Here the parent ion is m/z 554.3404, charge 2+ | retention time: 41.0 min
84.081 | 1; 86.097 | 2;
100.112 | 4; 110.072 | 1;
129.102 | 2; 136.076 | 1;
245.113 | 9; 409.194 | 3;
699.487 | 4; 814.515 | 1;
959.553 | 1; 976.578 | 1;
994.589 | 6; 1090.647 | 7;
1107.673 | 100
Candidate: HRDKRVLAL
Estimated confidence: 90%
PTMs: none
Mass error: -0.9 ppm
Cleavages seen: 3 of 8
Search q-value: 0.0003
Marked peaks: imm(K-NH3) (84.081); imm(L/I) (86.097); imm(H) (110.072); b3 (409.194); y6 (699.487); y7 (814.515); b8-NH3 (959.553); b8 (976.578); prec (1107.673)

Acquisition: Derived from Homo sapiens. Sample conditions: material: lung tumor tissue; clinical group: non-small cell lung carcinoma; extract: MHC class I immunoprecipitation (W6/32), eluted peptides. No protease step here; the peptides were measured undigested. Acquired on orbitrap.